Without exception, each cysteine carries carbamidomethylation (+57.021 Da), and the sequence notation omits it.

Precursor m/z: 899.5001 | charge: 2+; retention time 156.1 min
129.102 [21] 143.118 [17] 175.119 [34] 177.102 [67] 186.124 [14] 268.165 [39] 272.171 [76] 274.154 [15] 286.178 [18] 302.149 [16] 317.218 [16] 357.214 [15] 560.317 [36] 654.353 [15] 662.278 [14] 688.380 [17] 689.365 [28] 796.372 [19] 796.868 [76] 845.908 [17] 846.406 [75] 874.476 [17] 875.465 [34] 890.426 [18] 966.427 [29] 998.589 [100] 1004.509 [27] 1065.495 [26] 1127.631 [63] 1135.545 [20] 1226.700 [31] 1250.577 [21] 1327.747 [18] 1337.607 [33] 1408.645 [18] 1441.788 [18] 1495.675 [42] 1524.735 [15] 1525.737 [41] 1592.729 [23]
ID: ATLANTVEPGDTVLVAVK (confidence 90%)
Modified residues: none; Chemical formula: C79H136N20O27; Theoretical neutral mass: 1796.9884 Da; Precursor mass error: -1.5 ppm; Explained intensity: 27%; Cleavages seen: 7 of 17; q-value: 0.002; Order not fixed by the main ion series: A1-L3, P9-V15, A16-K18
Peaks accounted for: 998.589 = y10; 1127.631 = y11; 268.165 = b3-H2O; 1226.700 = y12; 129.102 = y1-H2O; 1441.788 = y14; 286.178 = b3; 1327.747 = y13; 317.218 = y3; 357.214 = b4

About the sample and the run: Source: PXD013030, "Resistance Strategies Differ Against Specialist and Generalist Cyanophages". The study examines how naturally resistant marine Synechococcus cyanobacteria resist infection by specialist and generalist cyanophages, and whether resistance acts outside the cell (blocking entry) or inside it (arrest during infection). Proteomics was run on cyanobacterial cultures infected with cyanophages, plus an uninfected culture. Sample details: organism: Synechococcus; treatment: cyanophage infection. Proteolysis was carried out with trypsin. Fragmentation by HCD; spectra measured on Q Exactive.